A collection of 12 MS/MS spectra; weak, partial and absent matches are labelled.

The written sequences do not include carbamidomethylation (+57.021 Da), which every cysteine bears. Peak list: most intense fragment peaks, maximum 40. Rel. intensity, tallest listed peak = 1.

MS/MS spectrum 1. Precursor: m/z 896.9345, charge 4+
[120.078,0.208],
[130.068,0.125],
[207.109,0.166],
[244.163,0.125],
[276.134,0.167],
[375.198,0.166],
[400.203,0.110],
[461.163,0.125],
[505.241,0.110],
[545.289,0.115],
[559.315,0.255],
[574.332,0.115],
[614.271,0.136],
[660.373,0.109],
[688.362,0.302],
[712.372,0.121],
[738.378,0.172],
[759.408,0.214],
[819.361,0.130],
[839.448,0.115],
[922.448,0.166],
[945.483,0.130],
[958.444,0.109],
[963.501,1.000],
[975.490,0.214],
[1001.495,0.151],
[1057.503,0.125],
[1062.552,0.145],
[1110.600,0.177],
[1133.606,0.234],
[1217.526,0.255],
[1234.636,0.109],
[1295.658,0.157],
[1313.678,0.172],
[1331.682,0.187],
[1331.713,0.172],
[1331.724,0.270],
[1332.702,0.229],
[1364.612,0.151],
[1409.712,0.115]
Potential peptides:
  KPVNSWTCEDFLAVDESFQPTAVGFAEALNNK (fairly confident, 90%)
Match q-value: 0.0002; Species: Escherichia coli; Neutral mass: 3583.709 Da
Matched peaks:
[120.078,0.208] immonium F,
[130.068,0.125] unknown,
[207.109,0.166] unknown,
[244.163,0.125] unknown,
[276.134,0.167] int. FQ,
[375.198,0.166] y3,
[400.203,0.110] unknown,
[461.163,0.125] unknown,
[505.241,0.110] unknown,
[545.289,0.115] unknown,
[559.315,0.255] y5,
[574.332,0.115] unknown,
[614.271,0.136] unknown,
[660.373,0.109] unknown,
[688.362,0.302] y6,
[712.372,0.121] b6,
[738.378,0.172] unknown,
[759.408,0.214] y7,
[819.361,0.130] unknown,
[839.448,0.115] unknown,
[922.448,0.166] unknown,
[945.483,0.130] y9-H2O,
[958.444,0.109] unknown,
[963.501,1.000] y9,
[975.490,0.214] unknown,
[1001.495,0.151] unknown,
[1057.503,0.125] unknown,
[1062.552,0.145] y10,
[1110.600,0.177] unknown,
[1133.606,0.234] y11,
[1217.526,0.255] b10,
[1234.636,0.109] y12,
[1295.658,0.157] unknown,
[1313.678,0.172] y13-H2O,
[1331.682,0.187] y13,
[1331.713,0.172] unknown,
[1331.724,0.270] unknown,
[1332.702,0.229] unknown,
[1364.612,0.151] b11,
[1409.712,0.115] unknown

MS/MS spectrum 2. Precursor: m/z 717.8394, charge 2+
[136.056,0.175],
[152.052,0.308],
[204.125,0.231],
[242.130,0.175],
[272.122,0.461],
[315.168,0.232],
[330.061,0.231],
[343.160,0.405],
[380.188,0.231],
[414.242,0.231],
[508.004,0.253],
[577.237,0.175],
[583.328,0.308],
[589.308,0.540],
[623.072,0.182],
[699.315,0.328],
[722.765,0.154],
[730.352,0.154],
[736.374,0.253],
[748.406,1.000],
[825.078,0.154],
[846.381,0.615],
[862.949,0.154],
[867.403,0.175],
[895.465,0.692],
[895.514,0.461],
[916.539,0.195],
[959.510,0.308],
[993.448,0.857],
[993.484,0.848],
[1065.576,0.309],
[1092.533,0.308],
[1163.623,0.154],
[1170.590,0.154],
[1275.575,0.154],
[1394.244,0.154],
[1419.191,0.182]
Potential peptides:
  GDVAVFFGLS(ph)GTGK (tentative, 50%)
  GDVAVFFGLSGT(ph)GK (tentative, 40%)
Positional isomers that this scan does not fully resolve.
Species: Escherichia coli; Neutral mass: 1433.664 Da
Matched peaks, assuming the first:
[136.056,0.175] unknown,
[152.052,0.308] unknown,
[204.125,0.231] unknown,
[242.130,0.175] unknown,
[272.122,0.461] b3,
[315.168,0.232] a4,
[330.061,0.231] unknown,
[343.160,0.405] b4,
[380.188,0.231] unknown,
[414.242,0.231] unknown,
[508.004,0.253] unknown,
[577.237,0.175] unknown,
[583.328,0.308] unknown,
[589.308,0.540] b6,
[623.072,0.182] unknown,
[699.315,0.328] y7,
[722.765,0.154] unknown,
[730.352,0.154] unknown,
[736.374,0.253] b7,
[748.406,1.000] y8-H3PO4,
[825.078,0.154] unknown,
[846.381,0.615] y8,
[862.949,0.154] unknown,
[867.403,0.175] unknown,
[895.465,0.692] y9-H3PO4,
[895.514,0.461] unknown,
[916.539,0.195] unknown,
[959.510,0.308] unknown,
[993.448,0.857] y9,
[993.484,0.848] unknown,
[1065.576,0.309] y11-H3PO4,
[1092.533,0.308] y10,
[1163.623,0.154] unknown,
[1170.590,0.154] unknown,
[1275.575,0.154] unknown,
[1394.244,0.154] unknown,
[1419.191,0.182] unknown

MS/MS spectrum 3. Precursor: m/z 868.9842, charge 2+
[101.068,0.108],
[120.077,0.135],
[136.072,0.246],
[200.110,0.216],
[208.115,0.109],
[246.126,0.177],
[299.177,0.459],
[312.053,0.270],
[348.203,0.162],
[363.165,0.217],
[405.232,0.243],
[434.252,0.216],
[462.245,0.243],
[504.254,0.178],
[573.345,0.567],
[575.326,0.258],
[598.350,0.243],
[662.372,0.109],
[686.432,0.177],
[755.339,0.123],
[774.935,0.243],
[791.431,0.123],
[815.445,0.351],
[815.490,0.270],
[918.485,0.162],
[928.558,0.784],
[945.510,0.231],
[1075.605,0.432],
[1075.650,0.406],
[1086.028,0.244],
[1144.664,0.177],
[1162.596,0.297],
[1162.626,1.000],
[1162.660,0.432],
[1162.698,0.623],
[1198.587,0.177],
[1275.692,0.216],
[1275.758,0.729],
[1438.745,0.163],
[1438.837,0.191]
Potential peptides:
  VAQYISFLELNQIAK (fairly confident, 90%)
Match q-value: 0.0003; Species: Escherichia coli; Neutral mass: 1735.954 Da
Matched peaks:
[101.068,0.108] unknown,
[120.077,0.135] unknown,
[136.072,0.246] unknown,
[200.110,0.216] unknown,
[208.115,0.109] unknown,
[246.126,0.177] unknown,
[299.177,0.459] b3,
[312.053,0.270] unknown,
[348.203,0.162] unknown,
[363.165,0.217] unknown,
[405.232,0.243] unknown,
[434.252,0.216] unknown,
[462.245,0.243] b4,
[504.254,0.178] unknown,
[573.345,0.567] y5,
[575.326,0.258] b5,
[598.350,0.243] unknown,
[662.372,0.109] b6,
[686.432,0.177] y6,
[755.339,0.123] unknown,
[774.935,0.243] y13-H2O²⁺,
[791.431,0.123] b7-H2O,
[815.445,0.351] unknown,
[815.490,0.270] unknown,
[918.485,0.162] unknown,
[928.558,0.784] y8,
[945.510,0.231] unknown,
[1075.605,0.432] y9,
[1075.650,0.406] unknown,
[1086.028,0.244] unknown,
[1144.664,0.177] y10-H2O,
[1162.596,0.297] unknown,
[1162.626,1.000] unknown,
[1162.660,0.432] y10,
[1162.698,0.623] unknown,
[1198.587,0.177] unknown,
[1275.692,0.216] unknown,
[1275.758,0.729] y11,
[1438.745,0.163] unknown,
[1438.837,0.191] y12

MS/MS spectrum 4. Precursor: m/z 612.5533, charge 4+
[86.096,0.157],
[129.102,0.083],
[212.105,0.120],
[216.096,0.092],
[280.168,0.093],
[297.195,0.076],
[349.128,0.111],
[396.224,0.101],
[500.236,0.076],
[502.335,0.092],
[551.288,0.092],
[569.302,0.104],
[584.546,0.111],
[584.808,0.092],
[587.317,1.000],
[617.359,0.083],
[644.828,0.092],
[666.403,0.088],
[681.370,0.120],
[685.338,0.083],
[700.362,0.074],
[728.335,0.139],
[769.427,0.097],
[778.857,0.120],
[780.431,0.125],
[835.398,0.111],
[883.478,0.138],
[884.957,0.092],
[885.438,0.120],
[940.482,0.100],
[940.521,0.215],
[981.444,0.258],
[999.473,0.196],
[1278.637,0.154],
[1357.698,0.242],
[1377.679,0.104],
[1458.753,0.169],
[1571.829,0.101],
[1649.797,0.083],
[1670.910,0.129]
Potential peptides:
  SQTVHFQGNPVTVANS(ph)IPQAGSK (fairly confident, 90%)
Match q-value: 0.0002; Species: Escherichia coli; Neutral mass: 2446.184 Da
Matched peaks:
[86.096,0.157] immonium L/I,
[129.102,0.083] y1-H2O,
[212.105,0.120] int. NP,
[216.096,0.092] b2,
[280.168,0.093] unknown,
[297.195,0.076] unknown,
[349.128,0.111] unknown,
[396.224,0.101] unknown,
[500.236,0.076] b9²⁺,
[502.335,0.092] unknown,
[551.288,0.092] unknown,
[569.302,0.104] y6-H2O,
[584.546,0.111] unknown,
[584.808,0.092] unknown,
[587.317,1.000] y6,
[617.359,0.083] unknown,
[644.828,0.092] unknown,
[666.403,0.088] unknown,
[681.370,0.120] unknown,
[685.338,0.083] unknown,
[700.362,0.074] unknown,
[728.335,0.139] unknown,
[769.427,0.097] y8-H3PO4,
[778.857,0.120] unknown,
[780.431,0.125] unknown,
[835.398,0.111] unknown,
[883.478,0.138] y9-H3PO4,
[884.957,0.092] unknown,
[885.438,0.120] b8,
[940.482,0.100] unknown,
[940.521,0.215] unknown,
[981.444,0.258] y9,
[999.473,0.196] b9,
[1278.637,0.154] b12-H2O,
[1357.698,0.242] unknown,
[1377.679,0.104] b13-H2O,
[1458.753,0.169] unknown,
[1571.829,0.101] unknown,
[1649.797,0.083] b16-H3PO4,
[1670.910,0.129] unknown

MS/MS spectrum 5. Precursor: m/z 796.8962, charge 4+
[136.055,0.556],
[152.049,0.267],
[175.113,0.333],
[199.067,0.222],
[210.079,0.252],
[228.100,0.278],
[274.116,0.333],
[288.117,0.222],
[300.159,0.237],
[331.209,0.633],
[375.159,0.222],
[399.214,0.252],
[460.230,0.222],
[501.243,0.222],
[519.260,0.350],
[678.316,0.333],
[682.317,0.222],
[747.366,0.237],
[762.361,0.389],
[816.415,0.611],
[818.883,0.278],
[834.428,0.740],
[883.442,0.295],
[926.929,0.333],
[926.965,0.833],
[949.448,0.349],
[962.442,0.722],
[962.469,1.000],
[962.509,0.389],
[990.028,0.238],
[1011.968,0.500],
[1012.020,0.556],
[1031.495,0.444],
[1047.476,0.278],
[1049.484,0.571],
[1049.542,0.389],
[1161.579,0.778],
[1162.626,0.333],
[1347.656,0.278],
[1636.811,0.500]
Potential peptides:
  GTSVFSGQVGELVASELCTVVDDGTMVDRR (fairly confident, 90%)
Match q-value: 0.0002; Species: Escherichia coli; Neutral mass: 3183.556 Da
Matched peaks:
[136.055,0.556] unknown,
[152.049,0.267] unknown,
[175.113,0.333] unknown,
[199.067,0.222] unknown,
[210.079,0.252] unknown,
[228.100,0.278] b3-H2O,
[274.116,0.333] unknown,
[288.117,0.222] int. ASE,
[300.159,0.237] unknown,
[331.209,0.633] unknown,
[375.159,0.222] unknown,
[399.214,0.252] unknown,
[460.230,0.222] unknown,
[501.243,0.222] unknown,
[519.260,0.350] unknown,
[678.316,0.333] unknown,
[682.317,0.222] unknown,
[747.366,0.237] unknown,
[762.361,0.389] y13²⁺,
[816.415,0.611] y7-H2O,
[818.883,0.278] y14²⁺,
[834.428,0.740] y7,
[883.442,0.295] unknown,
[926.929,0.333] y16²⁺,
[926.965,0.833] unknown,
[949.448,0.349] y8,
[962.442,0.722] y17²⁺,
[962.469,1.000] unknown,
[962.509,0.389] unknown,
[990.028,0.238] unknown,
[1011.968,0.500] y18²⁺,
[1012.020,0.556] unknown,
[1031.495,0.444] b11-H2O,
[1047.476,0.278] unknown,
[1049.484,0.571] b11,
[1049.542,0.389] unknown,
[1161.579,0.778] y21²⁺,
[1162.626,0.333] unknown,
[1347.656,0.278] unknown,
[1636.811,0.500] unknown

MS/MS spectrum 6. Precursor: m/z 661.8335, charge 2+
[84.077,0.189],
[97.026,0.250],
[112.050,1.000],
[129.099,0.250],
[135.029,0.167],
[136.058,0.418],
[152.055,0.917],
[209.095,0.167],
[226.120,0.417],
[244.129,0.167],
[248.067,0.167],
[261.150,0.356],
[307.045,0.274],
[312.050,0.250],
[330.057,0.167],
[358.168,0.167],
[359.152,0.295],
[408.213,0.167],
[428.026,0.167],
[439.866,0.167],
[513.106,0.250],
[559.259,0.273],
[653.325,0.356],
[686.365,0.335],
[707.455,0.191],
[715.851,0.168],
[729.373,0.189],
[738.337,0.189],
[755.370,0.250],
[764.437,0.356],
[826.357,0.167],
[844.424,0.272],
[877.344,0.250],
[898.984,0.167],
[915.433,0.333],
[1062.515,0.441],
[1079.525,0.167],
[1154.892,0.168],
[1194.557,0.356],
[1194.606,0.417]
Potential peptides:
  KDDAELTAAFNK (confident, 99%)
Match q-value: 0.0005; Species: Escherichia coli; Neutral mass: 1321.652 Da
Matched peaks:
[84.077,0.189] unknown,
[97.026,0.250] unknown,
[112.050,1.000] unknown,
[129.099,0.250] unknown,
[135.029,0.167] unknown,
[136.058,0.418] unknown,
[152.055,0.917] unknown,
[209.095,0.167] unknown,
[226.120,0.417] b2-H2O,
[244.129,0.167] b2,
[248.067,0.167] unknown,
[261.150,0.356] y2,
[307.045,0.274] unknown,
[312.050,0.250] unknown,
[330.057,0.167] unknown,
[358.168,0.167] unknown,
[359.152,0.295] b3,
[408.213,0.167] unknown,
[428.026,0.167] unknown,
[439.866,0.167] unknown,
[513.106,0.250] unknown,
[559.259,0.273] unknown,
[653.325,0.356] parent-NH3²⁺,
[686.365,0.335] unknown,
[707.455,0.191] unknown,
[715.851,0.168] unknown,
[729.373,0.189] unknown,
[738.337,0.189] unknown,
[755.370,0.250] b7-H2O,
[764.437,0.356] y7,
[826.357,0.167] unknown,
[844.424,0.272] unknown,
[877.344,0.250] unknown,
[898.984,0.167] unknown,
[915.433,0.333] b9,
[1062.515,0.441] b10,
[1079.525,0.167] y10,
[1154.892,0.168] unknown,
[1194.557,0.356] y11,
[1194.606,0.417] unknown

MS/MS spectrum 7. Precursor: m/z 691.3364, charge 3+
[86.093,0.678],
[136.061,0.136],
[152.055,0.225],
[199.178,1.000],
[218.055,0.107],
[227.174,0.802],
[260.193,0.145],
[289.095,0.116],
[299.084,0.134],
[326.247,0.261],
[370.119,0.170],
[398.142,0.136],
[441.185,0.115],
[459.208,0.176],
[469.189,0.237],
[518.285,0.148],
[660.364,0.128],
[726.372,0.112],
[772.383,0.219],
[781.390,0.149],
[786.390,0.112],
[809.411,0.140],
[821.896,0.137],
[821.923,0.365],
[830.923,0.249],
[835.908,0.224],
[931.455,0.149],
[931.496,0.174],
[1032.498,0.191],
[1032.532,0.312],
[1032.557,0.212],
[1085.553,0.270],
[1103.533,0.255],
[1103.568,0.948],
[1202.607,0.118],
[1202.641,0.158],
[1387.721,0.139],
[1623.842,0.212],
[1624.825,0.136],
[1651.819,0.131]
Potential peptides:
  IIVACGGAVATS(ph)TMAAEEIK (tentative, 40%)
  IIVACGGAVAT(ph)STMAAEEIK (doubtful, 30%)
  IIVACGGAVATST(ph)MAAEEIK (doubtful, 15%)
Positional isomers that this scan does not fully resolve.
Species: Escherichia coli; Neutral mass: 2070.987 Da
Matched peaks, assuming the first:
[86.093,0.678] immonium L/I,
[136.061,0.136] unknown,
[152.055,0.225] unknown,
[199.178,1.000] a2,
[218.055,0.107] unknown,
[227.174,0.802] b2,
[260.193,0.145] y2,
[289.095,0.116] unknown,
[299.084,0.134] unknown,
[326.247,0.261] b3,
[370.119,0.170] unknown,
[398.142,0.136] unknown,
[441.185,0.115] unknown,
[459.208,0.176] unknown,
[469.189,0.237] unknown,
[518.285,0.148] y4,
[660.364,0.128] y6,
[726.372,0.112] unknown,
[772.383,0.219] unknown,
[781.390,0.149] unknown,
[786.390,0.112] unknown,
[809.411,0.140] unknown,
[821.896,0.137] unknown,
[821.923,0.365] unknown,
[830.923,0.249] unknown,
[835.908,0.224] unknown,
[931.455,0.149] unknown,
[931.496,0.174] unknown,
[1032.498,0.191] unknown,
[1032.532,0.312] unknown,
[1032.557,0.212] unknown,
[1085.553,0.270] unknown,
[1103.533,0.255] unknown,
[1103.568,0.948] unknown,
[1202.607,0.118] unknown,
[1202.641,0.158] unknown,
[1387.721,0.139] unknown,
[1623.842,0.212] unknown,
[1624.825,0.136] unknown,
[1651.819,0.131] unknown

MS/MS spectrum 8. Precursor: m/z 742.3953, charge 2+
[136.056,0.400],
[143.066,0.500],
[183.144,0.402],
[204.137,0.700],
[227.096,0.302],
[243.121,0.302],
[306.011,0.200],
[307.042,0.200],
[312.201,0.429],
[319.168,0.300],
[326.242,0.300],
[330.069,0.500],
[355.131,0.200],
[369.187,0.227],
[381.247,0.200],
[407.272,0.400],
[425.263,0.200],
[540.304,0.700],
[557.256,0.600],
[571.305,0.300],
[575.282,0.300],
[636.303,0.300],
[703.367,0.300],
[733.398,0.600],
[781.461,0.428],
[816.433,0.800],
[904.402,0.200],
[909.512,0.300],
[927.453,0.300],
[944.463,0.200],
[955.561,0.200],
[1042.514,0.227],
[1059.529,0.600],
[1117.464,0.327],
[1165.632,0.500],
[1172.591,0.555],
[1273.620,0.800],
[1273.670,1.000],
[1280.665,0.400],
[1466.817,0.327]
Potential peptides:
  (pyro)-QVRTIVEEVQDGK (fairly confident, 90%)
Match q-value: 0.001; Species: Homo sapiens; Neutral mass: 1482.776 Da
Matched peaks:
[136.056,0.400] unknown,
[143.066,0.500] unknown,
[183.144,0.402] unknown,
[204.137,0.700] y2,
[227.096,0.302] unknown,
[243.121,0.302] unknown,
[306.011,0.200] unknown,
[307.042,0.200] unknown,
[312.201,0.429] unknown,
[319.168,0.300] unknown,
[326.242,0.300] unknown,
[330.069,0.500] unknown,
[355.131,0.200] unknown,
[369.187,0.227] unknown,
[381.247,0.200] unknown,
[407.272,0.400] unknown,
[425.263,0.200] unknown,
[540.304,0.700] unknown,
[557.256,0.600] unknown,
[571.305,0.300] unknown,
[575.282,0.300] unknown,
[636.303,0.300] unknown,
[703.367,0.300] unknown,
[733.398,0.600] parent-H2O²⁺,
[781.461,0.428] unknown,
[816.433,0.800] unknown,
[904.402,0.200] unknown,
[909.512,0.300] unknown,
[927.453,0.300] unknown,
[944.463,0.200] unknown,
[955.561,0.200] unknown,
[1042.514,0.227] unknown,
[1059.529,0.600] unknown,
[1117.464,0.327] unknown,
[1165.632,0.500] b10,
[1172.591,0.555] unknown,
[1273.620,0.800] unknown,
[1273.670,1.000] y11,
[1280.665,0.400] b11,
[1466.817,0.327] unknown

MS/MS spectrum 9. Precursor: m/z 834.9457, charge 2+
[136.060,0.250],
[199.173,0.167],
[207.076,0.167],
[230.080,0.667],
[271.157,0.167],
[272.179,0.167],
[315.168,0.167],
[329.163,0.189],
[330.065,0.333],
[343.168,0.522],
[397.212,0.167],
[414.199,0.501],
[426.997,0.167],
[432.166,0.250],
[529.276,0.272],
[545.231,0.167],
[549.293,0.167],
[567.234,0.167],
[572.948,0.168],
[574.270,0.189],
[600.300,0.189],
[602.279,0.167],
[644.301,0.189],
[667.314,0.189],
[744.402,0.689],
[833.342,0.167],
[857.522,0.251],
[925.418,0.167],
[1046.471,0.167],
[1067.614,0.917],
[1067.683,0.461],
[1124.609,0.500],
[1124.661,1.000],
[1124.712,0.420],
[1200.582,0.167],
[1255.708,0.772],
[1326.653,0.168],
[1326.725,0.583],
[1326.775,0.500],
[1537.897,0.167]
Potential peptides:
  NDIAMGPLINAAALER (fairly confident, 90%)
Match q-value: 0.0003; Species: Escherichia coli; Neutral mass: 1667.877 Da
Matched peaks:
[136.060,0.250] unknown,
[199.173,0.167] unknown,
[207.076,0.167] unknown,
[230.080,0.667] b2,
[271.157,0.167] unknown,
[272.179,0.167] unknown,
[315.168,0.167] a3,
[329.163,0.189] unknown,
[330.065,0.333] unknown,
[343.168,0.522] unknown,
[397.212,0.167] unknown,
[414.199,0.501] b4,
[426.997,0.167] unknown,
[432.166,0.250] unknown,
[529.276,0.272] unknown,
[545.231,0.167] b5,
[549.293,0.167] unknown,
[567.234,0.167] unknown,
[572.948,0.168] unknown,
[574.270,0.189] unknown,
[600.300,0.189] unknown,
[602.279,0.167] unknown,
[644.301,0.189] unknown,
[667.314,0.189] unknown,
[744.402,0.689] y7,
[833.342,0.167] unknown,
[857.522,0.251] unknown,
[925.418,0.167] unknown,
[1046.471,0.167] unknown,
[1067.614,0.917] y10,
[1067.683,0.461] unknown,
[1124.609,0.500] unknown,
[1124.661,1.000] y11,
[1124.712,0.420] unknown,
[1200.582,0.167] unknown,
[1255.708,0.772] y12,
[1326.653,0.168] unknown,
[1326.725,0.583] y13,
[1326.775,0.500] unknown,
[1537.897,0.167] unknown

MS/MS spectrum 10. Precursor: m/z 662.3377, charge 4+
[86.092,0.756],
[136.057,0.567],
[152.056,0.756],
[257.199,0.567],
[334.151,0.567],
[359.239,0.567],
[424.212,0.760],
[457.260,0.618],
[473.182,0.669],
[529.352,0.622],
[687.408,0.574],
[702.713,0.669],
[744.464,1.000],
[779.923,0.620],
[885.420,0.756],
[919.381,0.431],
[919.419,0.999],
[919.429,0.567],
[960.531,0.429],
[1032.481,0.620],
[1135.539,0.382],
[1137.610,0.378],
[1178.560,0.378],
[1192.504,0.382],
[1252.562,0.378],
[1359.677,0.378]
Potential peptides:
  RAEGDGEGFIVIDDLVDTGGTAVAIR (tentative, 60%)
Neutral mass: 2645.322 Da
Matched peaks:
[86.092,0.756] unknown,
[136.057,0.567] unknown,
[152.056,0.756] unknown,
[257.199,0.567] unknown,
[334.151,0.567] unknown,
[359.239,0.567] y3,
[424.212,0.760] unknown,
[457.260,0.618] unknown,
[473.182,0.669] unknown,
[529.352,0.622] y5,
[687.408,0.574] y7,
[702.713,0.669] unknown,
[744.464,1.000] unknown,
[779.923,0.620] unknown,
[885.420,0.756] unknown,
[919.381,0.431] b9,
[919.419,0.999] unknown,
[919.429,0.567] unknown,
[960.531,0.429] unknown,
[1032.481,0.620] b10,
[1135.539,0.382] b23-H2O²⁺,
[1137.610,0.378] unknown,
[1178.560,0.378] unknown,
[1192.504,0.382] unknown,
[1252.562,0.378] unknown,
[1359.677,0.378] b13

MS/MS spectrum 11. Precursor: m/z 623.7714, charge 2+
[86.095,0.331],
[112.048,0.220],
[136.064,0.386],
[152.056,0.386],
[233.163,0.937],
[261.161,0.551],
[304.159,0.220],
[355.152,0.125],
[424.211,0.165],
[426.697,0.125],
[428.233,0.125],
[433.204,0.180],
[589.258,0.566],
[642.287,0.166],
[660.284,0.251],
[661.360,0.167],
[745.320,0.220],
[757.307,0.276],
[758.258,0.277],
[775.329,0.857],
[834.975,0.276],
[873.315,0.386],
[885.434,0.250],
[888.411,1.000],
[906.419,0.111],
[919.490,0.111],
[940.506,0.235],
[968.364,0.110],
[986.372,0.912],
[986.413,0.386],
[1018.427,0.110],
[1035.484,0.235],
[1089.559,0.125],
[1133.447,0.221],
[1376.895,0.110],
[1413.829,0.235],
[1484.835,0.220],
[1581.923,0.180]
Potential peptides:
  IFLDASS(ph)EER (tentative, 60%)
  IFLDAS(ph)SEER (tentative, 40%)
Positional isomers that this scan does not fully resolve.
Species: Escherichia coli; Neutral mass: 1245.528 Da
Matched peaks, assuming the first:
[86.095,0.331] immonium L/I,
[112.048,0.220] unknown,
[136.064,0.386] unknown,
[152.056,0.386] unknown,
[233.163,0.937] a2,
[261.161,0.551] b2,
[304.159,0.220] y2,
[355.152,0.125] unknown,
[424.211,0.165] unknown,
[426.697,0.125] unknown,
[428.233,0.125] unknown,
[433.204,0.180] y3,
[589.258,0.566] y5-H3PO4,
[642.287,0.166] unknown,
[660.284,0.251] y6-H3PO4,
[661.360,0.167] unknown,
[745.320,0.220] unknown,
[757.307,0.276] unknown,
[758.258,0.277] y6,
[775.329,0.857] y7-H3PO4,
[834.975,0.276] unknown,
[873.315,0.386] y7,
[885.434,0.250] unknown,
[888.411,1.000] y8-H3PO4,
[906.419,0.111] unknown,
[919.490,0.111] unknown,
[940.506,0.235] unknown,
[968.364,0.110] y8-H2O,
[986.372,0.912] y8,
[986.413,0.386] unknown,
[1018.427,0.110] unknown,
[1035.484,0.235] y9-H3PO4,
[1089.559,0.125] unknown,
[1133.447,0.221] y9,
[1376.895,0.110] unknown,
[1413.829,0.235] unknown,
[1484.835,0.220] unknown,
[1581.923,0.180] unknown

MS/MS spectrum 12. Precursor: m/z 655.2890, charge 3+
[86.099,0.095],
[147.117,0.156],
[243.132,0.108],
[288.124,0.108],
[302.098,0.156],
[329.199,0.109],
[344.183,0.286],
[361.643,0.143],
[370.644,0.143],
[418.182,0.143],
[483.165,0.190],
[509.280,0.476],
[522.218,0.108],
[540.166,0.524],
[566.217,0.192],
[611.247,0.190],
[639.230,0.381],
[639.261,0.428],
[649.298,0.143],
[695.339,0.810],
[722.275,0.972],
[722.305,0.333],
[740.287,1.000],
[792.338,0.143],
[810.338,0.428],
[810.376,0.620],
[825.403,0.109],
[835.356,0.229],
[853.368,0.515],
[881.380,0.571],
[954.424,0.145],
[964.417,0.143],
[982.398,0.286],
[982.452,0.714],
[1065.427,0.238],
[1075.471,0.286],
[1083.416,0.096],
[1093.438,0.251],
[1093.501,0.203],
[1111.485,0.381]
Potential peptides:
  HDDDGVTIETADGEYQAK (fairly confident, 90%)
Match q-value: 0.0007; Species: Escherichia coli; Neutral mass: 1962.845 Da
Matched peaks:
[86.099,0.095] immonium L/I,
[147.117,0.156] unknown,
[243.132,0.108] int. IE,
[288.124,0.108] unknown,
[302.098,0.156] int. DGE,
[329.199,0.109] unknown,
[344.183,0.286] int. TIE,
[361.643,0.143] b7-H2O²⁺,
[370.644,0.143] b7²⁺,
[418.182,0.143] b8-H2O²⁺,
[483.165,0.190] unknown,
[509.280,0.476] y4,
[522.218,0.108] unknown,
[540.166,0.524] b5,
[566.217,0.192] unknown,
[611.247,0.190] unknown,
[639.230,0.381] b6,
[639.261,0.428] unknown,
[649.298,0.143] unknown,
[695.339,0.810] y6,
[722.275,0.972] b7-H2O,
[722.305,0.333] unknown,
[740.287,1.000] b7,
[792.338,0.143] y7-H2O,
[810.338,0.428] unknown,
[810.376,0.620] y7,
[825.403,0.109] unknown,
[835.356,0.229] b8-H2O,
[853.368,0.515] b8,
[881.380,0.571] unknown,
[954.424,0.145] unknown,
[964.417,0.143] b9-H2O,
[982.398,0.286] b9,
[982.452,0.714] y9,
[1065.427,0.238] unknown,
[1075.471,0.286] unknown,
[1083.416,0.096] unknown,
[1093.438,0.251] unknown,
[1093.501,0.203] y10-H2O,
[1111.485,0.381] y10

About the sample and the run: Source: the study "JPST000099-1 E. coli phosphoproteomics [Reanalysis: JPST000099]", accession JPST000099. This one is from Escherichia coli. The digest was prepared with trypsin. Spectrometer: TripleTOF 5600.